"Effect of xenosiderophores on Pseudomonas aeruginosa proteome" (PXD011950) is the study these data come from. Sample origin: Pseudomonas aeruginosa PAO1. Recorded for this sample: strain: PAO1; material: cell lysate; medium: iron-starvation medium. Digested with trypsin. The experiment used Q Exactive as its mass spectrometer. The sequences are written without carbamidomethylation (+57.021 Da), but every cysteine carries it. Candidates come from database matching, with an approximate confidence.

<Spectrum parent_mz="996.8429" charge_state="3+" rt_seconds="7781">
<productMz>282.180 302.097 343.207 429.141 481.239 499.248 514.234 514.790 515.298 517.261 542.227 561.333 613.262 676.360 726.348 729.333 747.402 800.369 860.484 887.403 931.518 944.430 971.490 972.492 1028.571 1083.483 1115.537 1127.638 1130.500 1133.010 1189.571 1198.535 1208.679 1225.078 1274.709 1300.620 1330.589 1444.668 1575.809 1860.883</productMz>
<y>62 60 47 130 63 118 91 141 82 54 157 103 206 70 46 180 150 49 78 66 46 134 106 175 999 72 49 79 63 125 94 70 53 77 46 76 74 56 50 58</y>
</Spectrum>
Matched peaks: 561.333 y5+, 676.360 y6+, 747.402 y7+, 860.484 y8+, 931.518 y9+, 1028.571 y10+, 514.790 y10++, 1127.638 y11+, 1274.709 y12+, 1575.809 y15+, 517.261 b6+, 1300.620 b14+, 343.207 y3-H2O+, 499.248 b6-H2O+, 282.180 PAI internal, 302.097 GED internal
ID: SGTLGTPGSWAVEGIGEDFVPAIADLSSVR (confidence 90%)
Mods: none
Calculated mass: 2987.4876 Da
Precursor error: +6.4 ppm
Share of listed intensity explained: 49%
Backbone bonds with an ion: 11 of 29
Protein: Cysteine synthase B (PA0399, Q9I6A1)
Precursor neutral mass: 2987.507 Da
Order not fixed by the main ion series: S1-T6, P7-G14, G16-D18, L26-R30